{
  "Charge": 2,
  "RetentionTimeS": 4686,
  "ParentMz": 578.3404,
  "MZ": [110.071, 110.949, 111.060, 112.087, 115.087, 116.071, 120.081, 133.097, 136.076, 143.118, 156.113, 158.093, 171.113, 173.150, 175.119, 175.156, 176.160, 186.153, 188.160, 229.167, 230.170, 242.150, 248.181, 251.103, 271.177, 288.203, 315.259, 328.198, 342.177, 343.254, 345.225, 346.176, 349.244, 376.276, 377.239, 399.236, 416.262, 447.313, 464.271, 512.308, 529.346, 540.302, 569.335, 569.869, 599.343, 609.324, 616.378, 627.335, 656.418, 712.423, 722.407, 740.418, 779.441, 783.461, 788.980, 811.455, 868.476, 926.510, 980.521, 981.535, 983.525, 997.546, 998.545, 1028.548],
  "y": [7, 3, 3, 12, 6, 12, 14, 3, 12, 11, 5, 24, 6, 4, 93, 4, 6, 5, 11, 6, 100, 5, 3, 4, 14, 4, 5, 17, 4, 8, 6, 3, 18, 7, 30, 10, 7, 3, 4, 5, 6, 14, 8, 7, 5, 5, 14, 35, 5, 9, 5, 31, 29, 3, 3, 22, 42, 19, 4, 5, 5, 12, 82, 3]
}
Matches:
1. [TMT6plex]-FYSLAGLR, secure
Mods: a TMT 6/10/11-plex tag on the N-terminus
Molecular formula: C52[13C]4H87N12[15N]O13
Calculated monoisotopic mass: 1154.6651 Da
Bonds covered: 7 of 7
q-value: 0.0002
Precursor neutral mass: 1154.666 Da
Annotation: 175.119 y1; 288.203 y2; 345.225 y3; 416.262 y4; 529.346 y5; 616.378 y6; 779.441 y7; 377.239 b1; 540.302 b2; 627.335 b3; 740.418 b4; 811.455 b5; 868.476 b6; 158.093 y1-17; 271.177 y2-17; 328.198 y3-17; 399.236 y4-17; 609.324 b3-18; 722.407 b4-18; 349.244 a1; 512.308 a2; 599.343 a3; 712.423 a4; 783.461 a5; 569.335 parent-18(2+); 143.118 int GL-28; 171.113 int GL; 242.150 int LAG; 251.103 int YS; 112.087 R-17 immonium; 120.081 F immonium; 136.076 Y immonium; 230.170 intact tag

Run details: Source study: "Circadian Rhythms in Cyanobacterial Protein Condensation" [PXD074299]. Derived from Synechococcus elongatus PCC 7942 = FACHB-805. Sample details: strain: PCC 7942; time: dusk; extract: insoluble pellet fraction. The peptides come from proteins digested with trypsin. Instrument and fragmentation method: Orbitrap Fusion Lumos, HCD.